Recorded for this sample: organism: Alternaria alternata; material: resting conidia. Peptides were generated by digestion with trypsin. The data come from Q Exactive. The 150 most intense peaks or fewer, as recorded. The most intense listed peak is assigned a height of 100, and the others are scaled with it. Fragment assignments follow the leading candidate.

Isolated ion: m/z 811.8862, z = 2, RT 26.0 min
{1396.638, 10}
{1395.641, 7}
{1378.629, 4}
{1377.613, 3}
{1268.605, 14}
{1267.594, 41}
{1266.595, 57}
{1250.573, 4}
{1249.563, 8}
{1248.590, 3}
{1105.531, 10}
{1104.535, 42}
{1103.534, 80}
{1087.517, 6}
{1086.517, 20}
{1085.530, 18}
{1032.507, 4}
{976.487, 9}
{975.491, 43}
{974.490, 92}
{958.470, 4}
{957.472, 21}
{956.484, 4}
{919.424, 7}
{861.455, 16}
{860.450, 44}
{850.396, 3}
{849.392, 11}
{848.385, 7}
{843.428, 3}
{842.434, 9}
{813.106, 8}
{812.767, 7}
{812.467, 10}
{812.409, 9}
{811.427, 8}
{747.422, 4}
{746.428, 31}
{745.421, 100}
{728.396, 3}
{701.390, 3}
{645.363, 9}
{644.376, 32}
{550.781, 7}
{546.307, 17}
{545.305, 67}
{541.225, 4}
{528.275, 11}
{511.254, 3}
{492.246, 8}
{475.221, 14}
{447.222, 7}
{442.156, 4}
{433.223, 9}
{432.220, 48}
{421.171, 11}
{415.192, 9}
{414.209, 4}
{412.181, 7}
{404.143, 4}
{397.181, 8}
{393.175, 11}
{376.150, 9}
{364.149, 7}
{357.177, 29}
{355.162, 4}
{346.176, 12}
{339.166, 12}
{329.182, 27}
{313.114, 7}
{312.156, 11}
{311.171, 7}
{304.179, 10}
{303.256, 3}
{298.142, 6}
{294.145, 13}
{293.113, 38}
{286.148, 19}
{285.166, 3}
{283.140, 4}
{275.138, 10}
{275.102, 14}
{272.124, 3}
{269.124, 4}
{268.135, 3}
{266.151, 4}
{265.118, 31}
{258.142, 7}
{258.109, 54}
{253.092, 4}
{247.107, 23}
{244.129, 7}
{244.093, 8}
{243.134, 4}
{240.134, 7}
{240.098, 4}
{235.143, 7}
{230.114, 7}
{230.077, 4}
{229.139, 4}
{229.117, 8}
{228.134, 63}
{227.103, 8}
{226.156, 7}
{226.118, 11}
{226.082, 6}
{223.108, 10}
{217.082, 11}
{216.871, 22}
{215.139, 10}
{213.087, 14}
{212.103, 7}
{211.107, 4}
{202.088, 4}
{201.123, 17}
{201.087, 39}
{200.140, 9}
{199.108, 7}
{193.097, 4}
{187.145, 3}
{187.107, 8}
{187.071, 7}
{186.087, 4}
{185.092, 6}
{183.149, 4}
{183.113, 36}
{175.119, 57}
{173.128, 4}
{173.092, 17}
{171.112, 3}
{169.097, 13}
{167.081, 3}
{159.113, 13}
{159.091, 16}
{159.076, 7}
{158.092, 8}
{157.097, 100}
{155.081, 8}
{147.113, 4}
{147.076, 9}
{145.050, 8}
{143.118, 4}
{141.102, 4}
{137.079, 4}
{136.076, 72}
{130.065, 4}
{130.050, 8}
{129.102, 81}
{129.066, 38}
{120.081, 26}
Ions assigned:
y1 +R: 175.119
y3 +EQ: 432.220
y4 +L: 545.305
y5 +V: 644.376
y6 +T: 745.421
y7 +D: 860.450
y8 +N: 974.490
y9 +E: 1103.534
y10 +Y: 1266.595
y11 +E: 1395.641
b2 +VG: 157.097
b3 +A: 228.134
b4 +E: 357.177
y1-17: 158.092
y2-18: 285.166
y2-17: 286.148
y3-18: 414.209
y3-17: 415.192
y4-17: 528.275
y6-17: 728.396
y7-18: 842.434
y8-18: 956.484
y8-17: 957.472
y9-18: 1085.530
y10-18: 1248.590
y10-17: 1249.563
b4-18: 339.166
a2: 129.102
a3: 200.140
a4: 329.182
int GA: 129.066
int AE-28: 173.092
int TV-28: 173.128
int TV-18: 183.113
int AE: 201.087
int TV: 201.123
int LE-28: 215.139
int DT: 217.082
int EN-18: 226.082
int ND: 230.077
int EQ-28: 230.114
int EQ-18: 240.098
int LE: 243.134
int EN: 244.093
int EQ: 258.109
int EY-28: 265.118
int EY-18: 275.102
int EY: 293.113
int AEY: 364.149
int GAEY: 421.171
immonium Y: 136.076
immonium Y M+1: 137.079
b3 M+1: 229.139
y3 M+1: 433.223
y4 M+1: 546.307
y6 M+1: 746.428
y7 M+1: 861.455
y8-17 M+1: 958.470
y8 M+1: 975.491
y8 M+2: 976.487
y9 M+1: 1104.535
y9 M+2: 1105.531
y10-17 M+1: 1250.573
y10 M+1: 1267.594
y10 M+2: 1268.605
y11 M+1: 1396.638
Call: VGAEYENDTVLEQR, 99%
Modified residues: none; Molecular formula: C68H107N19O27; Monoisotopic mass: 1621.7584 Da; Error: -0.3 ppm; Order not shown by the fragments: V1-G2, E12-Q13